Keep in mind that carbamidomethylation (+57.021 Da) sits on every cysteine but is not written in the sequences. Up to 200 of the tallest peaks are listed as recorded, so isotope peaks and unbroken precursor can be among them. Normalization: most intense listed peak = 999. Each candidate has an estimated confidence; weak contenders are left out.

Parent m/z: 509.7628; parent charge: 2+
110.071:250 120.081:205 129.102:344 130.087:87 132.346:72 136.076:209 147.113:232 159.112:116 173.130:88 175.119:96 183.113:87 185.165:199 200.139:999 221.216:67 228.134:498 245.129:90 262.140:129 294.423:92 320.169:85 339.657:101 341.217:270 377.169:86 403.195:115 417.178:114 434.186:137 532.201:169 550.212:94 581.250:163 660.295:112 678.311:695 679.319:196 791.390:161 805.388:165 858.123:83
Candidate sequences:
1) NLIPFGDDK (99%)
Monoisotopic mass: 1017.5131 Da
Precursor mass error: -2.0 ppm
Share of listed intensity explained: 72%
Observed mass: 1017.511 Da
Order taken from the database: N1-L2
Marked peaks: immonium F at 120.081, y1-H2O at 129.102, y1-NH3 at 130.087, y1 at 147.113, a2 at 200.139, b2 at 228.134, internal PF at 245.129, y2 at 262.140, y6^2 at 339.657, b3 at 341.217, y3 at 377.169, internal PFGD at 417.178, y4 at 434.186, internal PFGDD at 532.201, y5 at 581.250, y6-H2O at 660.295, y6 at 678.311, y6 iso1 at 679.319, y7 at 791.390

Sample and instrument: Recorded for this sample: organism: Plasmodium falciparum. Enzymatic digestion was performed using trypsin. Fragment ions were generated by HCD.